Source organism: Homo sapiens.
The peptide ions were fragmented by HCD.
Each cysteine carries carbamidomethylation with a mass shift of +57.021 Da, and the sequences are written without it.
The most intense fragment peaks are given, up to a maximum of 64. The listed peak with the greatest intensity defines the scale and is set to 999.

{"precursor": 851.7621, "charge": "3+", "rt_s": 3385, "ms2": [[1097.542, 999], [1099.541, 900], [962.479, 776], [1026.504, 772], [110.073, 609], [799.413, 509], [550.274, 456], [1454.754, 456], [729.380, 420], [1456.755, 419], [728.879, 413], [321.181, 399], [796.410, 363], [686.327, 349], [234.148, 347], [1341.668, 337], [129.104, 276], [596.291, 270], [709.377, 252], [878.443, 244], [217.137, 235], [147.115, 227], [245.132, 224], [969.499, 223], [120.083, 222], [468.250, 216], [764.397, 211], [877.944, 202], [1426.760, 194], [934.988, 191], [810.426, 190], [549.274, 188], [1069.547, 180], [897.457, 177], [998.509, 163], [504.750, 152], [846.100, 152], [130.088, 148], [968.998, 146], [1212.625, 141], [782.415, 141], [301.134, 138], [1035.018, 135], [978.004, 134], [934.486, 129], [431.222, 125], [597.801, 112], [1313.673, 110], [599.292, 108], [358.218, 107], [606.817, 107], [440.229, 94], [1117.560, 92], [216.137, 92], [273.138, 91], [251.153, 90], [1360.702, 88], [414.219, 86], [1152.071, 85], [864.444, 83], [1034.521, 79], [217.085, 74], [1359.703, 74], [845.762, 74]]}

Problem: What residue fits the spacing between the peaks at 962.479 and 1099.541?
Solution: It works out to 137.062, which fits histidine (H) (residue mass 137.059).

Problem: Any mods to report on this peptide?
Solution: No modifications to list.

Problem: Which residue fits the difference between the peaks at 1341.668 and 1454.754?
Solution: The observed gap, 113.086, agrees with the residue mass of leucine or isoleucine (L/I), 113.084.

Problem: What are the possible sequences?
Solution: RYFEITSEAPFLHYLSMFSSK
Reliability: secure, 99%
Alternatives: none in contention

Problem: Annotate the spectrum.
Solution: b9 = 1097.542 | y9 = 1099.541 | y8 = 962.479 | b8 = 1026.504 | immonium H = 110.073 | y7 = 799.413 | y9++ = 550.274 | b12 = 1454.754 | y12++ isotope = 729.380 | y12 = 1456.755 | y12++ = 728.879 | y3 = 321.181 | b13++ = 796.410 | y6 = 686.327 | y2 = 234.148 | b11 = 1341.668 | y1-H2O = 129.104 | b4 = 596.291 | b5 = 709.377 | b14++ isotope = 878.443 | internal-PF-CO = 217.137 | y1 = 147.115 | internal-PF = 245.132 | b16-H2O++ isotope = 969.499 | immonium F = 120.083 | y4 = 468.250 | y13++ = 764.397 | b14++ = 877.944 | a12 = 1426.760 | b15++ isotope = 934.988 | b6 = 810.426 | b9++ = 549.274 | a9 = 1069.547 | b7 = 897.457 | a8 = 998.509 | b8-H2O++ = 504.750 | parent-H2O+++ isotope = 846.100 | y1-NH3 = 130.088 | b16-H2O++ = 968.998 | y10 = 1212.625 | internal-HY = 301.134 | y18-H2O++ = 1035.018 | b16++ = 978.004 | b15++ = 934.486 | internal-EITS = 431.222 | b10++ = 597.801 | a11 = 1313.673 | y5 = 599.292 | internal-PFL = 358.218 | y10++ = 606.817 | b7-H2O++ = 440.229 | y19++ = 1117.560 | y2-H2O = 216.137 | internal-HY-CO = 273.138 | internal-LH = 251.153 | y11 isotope = 1360.702 | internal-LHY = 414.219 | b19-NH3++ = 1152.071 | b17-H2O++ = 1034.521 | internal-SE = 217.085 | y11 = 1359.703 | parent-H2O+++ = 845.762